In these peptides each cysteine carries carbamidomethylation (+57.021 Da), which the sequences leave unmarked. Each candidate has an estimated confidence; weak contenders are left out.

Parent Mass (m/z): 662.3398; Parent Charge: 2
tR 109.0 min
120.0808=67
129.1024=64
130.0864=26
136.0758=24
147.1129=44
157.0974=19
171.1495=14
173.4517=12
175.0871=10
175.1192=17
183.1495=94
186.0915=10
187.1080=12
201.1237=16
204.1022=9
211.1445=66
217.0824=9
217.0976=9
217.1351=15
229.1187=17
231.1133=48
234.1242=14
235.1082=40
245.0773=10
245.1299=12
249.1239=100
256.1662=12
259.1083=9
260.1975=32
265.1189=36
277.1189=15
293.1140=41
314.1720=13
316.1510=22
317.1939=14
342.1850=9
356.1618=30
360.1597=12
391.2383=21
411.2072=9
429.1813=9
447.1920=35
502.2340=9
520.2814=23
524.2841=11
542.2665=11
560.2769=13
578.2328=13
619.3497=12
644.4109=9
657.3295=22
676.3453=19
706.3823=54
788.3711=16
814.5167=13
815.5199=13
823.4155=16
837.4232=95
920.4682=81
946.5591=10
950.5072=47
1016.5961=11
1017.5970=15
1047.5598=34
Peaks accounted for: 147.1129 (y1 +K), 260.1975 (y2 +I), 391.2383 (y3 +M), 520.2814 (y4 +E), 619.3497 (y5 +V), 706.3823 (y6 +S), 837.4232 (y7 +M), 950.5072 (y8 +L), 1047.5598 (y9 +P), 524.2841 (y9²⁺), 277.1189 (b2 +EF), 129.1024 (y1-H2O), 130.0864 (y1-NH3), 259.1083 (b2-H2O), 356.1618 (b3-H2O), 249.1239 (a2), 316.1510 (internal-SVE), 342.1850 (internal-PLM), 360.1597 (internal-VEM), 447.1920 (internal-MSVE), 657.3295 (internal-PLMSVE), 120.0808 (immonium F)
Ranked matches:
1. EFPLMSVEMIK (99%)
Calculated mass: 1322.6614 Da; Precursor mass error: +2.7 ppm; Share of listed intensity explained: 48%; Cleavages seen: 9 of 10; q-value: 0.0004; Observed mass: 1322.665 Da; Order taken from the database: E1-F2

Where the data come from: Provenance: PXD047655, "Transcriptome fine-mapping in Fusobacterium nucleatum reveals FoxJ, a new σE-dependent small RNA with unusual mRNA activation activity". Taxonomy: Fusobacterium nucleatum subsp. nucleatum ATCC 23726. Conditions of this sample: strain: ATCC 23726; material: cells; genome: NZ_CP028109.1. The protein sample was treated with trypsin for digestion. Data were collected with HCD fragmentation on Orbitrap Fusion.